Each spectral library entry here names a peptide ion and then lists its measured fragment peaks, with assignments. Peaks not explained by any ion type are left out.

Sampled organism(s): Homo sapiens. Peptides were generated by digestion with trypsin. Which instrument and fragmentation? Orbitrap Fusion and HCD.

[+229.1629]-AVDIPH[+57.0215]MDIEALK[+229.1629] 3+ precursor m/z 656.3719
230.169 52 intact tag
273.212 6 a1
292.140 12 int(PH[+57.0215])
301.206 13 b1
376.275 40 y1
400.275 7 b2
405.222 5 int(IPH[+57.0215])
423.181 3 int(PH[+57.0215]M)
460.262 52 b6++
489.358 22 y2
515.301 73 b3
525.782 7 b7++
538.207 24 int(PH[+57.0215]MD)
560.395 37 y3
583.295 100 b8++
621.838 5 y8++
628.384 24 b4
639.841 15 b9++
650.369 4 parent-H2O+++
650.702 7 parent-NH3+++
651.286 15 int(PH[+57.0215]MDI)
670.362 38 y9++
671.420 6 y4-H2O
689.436 29 y4
704.360 29 b10++
726.910 12 y10++
739.879 15 b11++
780.329 7 int(PH[+57.0215]MDIE)
802.521 18 y5
833.961 3 y12++
917.538 9 y6
1048.582 8 y7
1165.579 5 b8
1242.663 6 y8
1339.708 9 y9
Chance of being right: 0.90

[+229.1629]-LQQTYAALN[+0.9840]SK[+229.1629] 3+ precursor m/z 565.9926
136.075 100 imm(Y)
230.170 53 intact tag
343.254 18 b1
376.275 32 y1
463.307 67 y2
471.313 29 b2
560.325 8 y3-H2O
561.307 5 y3-NH3
571.380 6 a3
578.334 89 y3
599.367 28 b3
682.402 28 b4-H2O
691.417 20 y4
700.418 53 b4
762.451 9 y5
833.492 8 y6
934.521 23 b6
Chance of being right: 0.99